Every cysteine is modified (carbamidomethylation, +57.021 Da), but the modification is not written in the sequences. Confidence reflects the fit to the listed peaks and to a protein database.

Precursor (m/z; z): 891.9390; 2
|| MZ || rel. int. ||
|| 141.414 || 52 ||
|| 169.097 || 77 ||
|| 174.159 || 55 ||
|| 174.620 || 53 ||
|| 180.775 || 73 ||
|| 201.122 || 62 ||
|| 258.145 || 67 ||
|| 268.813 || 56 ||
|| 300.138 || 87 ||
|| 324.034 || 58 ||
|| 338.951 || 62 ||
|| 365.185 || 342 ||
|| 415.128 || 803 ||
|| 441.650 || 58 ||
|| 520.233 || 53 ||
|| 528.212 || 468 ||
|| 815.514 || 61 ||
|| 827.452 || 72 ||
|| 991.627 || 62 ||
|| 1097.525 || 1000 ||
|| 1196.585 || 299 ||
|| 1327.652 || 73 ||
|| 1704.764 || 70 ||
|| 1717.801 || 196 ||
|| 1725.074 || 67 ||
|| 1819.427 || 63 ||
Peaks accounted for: 201.122 is b2, 300.138 is internal PAM, 1097.525 is y9, 1196.585 is y10, 1327.652 is y11
Best hit: LSSPAMVSSTNEYQLR (0.90)
Modifications: none
Calculated mass: 1781.8618 Da
Precursor mass error: +0.9 ppm
Backbone bonds with an ion: 4 of 15
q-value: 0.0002
Taxon: Caenorhabditis elegans
Neutral mass: 1781.863 Da

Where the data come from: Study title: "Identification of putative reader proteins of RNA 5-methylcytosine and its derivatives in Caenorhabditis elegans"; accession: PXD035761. The sample was prepared from Caenorhabditis elegans. Conditions of this sample: material: whole worm lysate, RNA bait pulldown; time: gravid adult; medium: NGM plates with E. coli HB101. For digestion, trypsin was used. Source instrument: Q Exactive. The software merged each recognised isotope cluster into one peak at charge 1.